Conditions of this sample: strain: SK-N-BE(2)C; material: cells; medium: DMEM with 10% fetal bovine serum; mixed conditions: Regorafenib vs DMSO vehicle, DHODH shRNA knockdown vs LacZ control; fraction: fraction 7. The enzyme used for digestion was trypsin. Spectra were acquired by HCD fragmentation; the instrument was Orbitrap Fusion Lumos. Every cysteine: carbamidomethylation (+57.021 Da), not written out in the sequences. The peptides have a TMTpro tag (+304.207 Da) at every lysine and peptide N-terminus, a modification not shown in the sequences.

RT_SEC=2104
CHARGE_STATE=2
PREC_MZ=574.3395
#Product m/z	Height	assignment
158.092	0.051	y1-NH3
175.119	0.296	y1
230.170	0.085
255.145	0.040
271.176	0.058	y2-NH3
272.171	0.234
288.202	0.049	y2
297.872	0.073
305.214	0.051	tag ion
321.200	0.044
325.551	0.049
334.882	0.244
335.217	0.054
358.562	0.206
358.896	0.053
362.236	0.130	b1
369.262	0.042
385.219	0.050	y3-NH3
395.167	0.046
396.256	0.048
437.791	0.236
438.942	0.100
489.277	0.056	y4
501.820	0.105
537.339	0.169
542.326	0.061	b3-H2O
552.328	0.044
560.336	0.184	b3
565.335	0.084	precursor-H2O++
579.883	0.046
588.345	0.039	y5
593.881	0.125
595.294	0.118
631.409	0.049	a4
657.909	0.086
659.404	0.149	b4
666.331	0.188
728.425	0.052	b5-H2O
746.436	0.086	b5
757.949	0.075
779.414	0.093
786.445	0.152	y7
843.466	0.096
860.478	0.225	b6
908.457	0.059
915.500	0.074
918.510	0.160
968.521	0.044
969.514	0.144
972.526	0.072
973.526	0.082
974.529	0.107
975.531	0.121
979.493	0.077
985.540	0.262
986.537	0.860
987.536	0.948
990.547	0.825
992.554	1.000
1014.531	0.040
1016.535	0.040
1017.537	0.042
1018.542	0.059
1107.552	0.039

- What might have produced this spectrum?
  #1 GPTVSNIR | near certain, 99%